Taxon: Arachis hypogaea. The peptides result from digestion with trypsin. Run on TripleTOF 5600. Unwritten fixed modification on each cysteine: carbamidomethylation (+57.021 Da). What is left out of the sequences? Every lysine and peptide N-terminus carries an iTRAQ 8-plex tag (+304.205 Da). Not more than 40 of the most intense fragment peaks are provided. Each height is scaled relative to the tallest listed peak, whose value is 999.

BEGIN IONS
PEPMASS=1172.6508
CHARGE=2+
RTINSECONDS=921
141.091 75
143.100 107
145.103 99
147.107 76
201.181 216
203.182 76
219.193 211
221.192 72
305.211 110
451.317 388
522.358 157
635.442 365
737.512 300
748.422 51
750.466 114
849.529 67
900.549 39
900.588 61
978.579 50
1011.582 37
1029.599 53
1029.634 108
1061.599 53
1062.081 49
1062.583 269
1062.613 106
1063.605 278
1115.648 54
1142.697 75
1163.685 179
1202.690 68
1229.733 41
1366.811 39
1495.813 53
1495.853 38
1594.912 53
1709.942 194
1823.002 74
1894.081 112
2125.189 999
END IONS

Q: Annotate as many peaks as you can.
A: 451.317 y1 +K, 522.358 y2 +A, 635.442 y3 +L, 750.466 y4 +D, 849.529 y5 +V, 978.579 y6 +E, 1115.648 y7 +H, 1202.690 y8 +S, 737.512 b1 +K, 900.588 b2 +Y, 1029.634 b3 +E, 1142.697 b4 +L, 1229.733 b5 +S, 1366.811 b6 +H, 1495.853 b7 +E, 748.422 b7 2+, 1594.912 b8 +V, 1709.942 b9 +D, 1823.002 b10 +L, 1894.081 b11 +A, 1163.685 precursor-H2O 2+

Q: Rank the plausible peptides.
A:
* KYELSHEVDLAK 99%

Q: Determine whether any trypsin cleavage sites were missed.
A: 1 missed: after K1.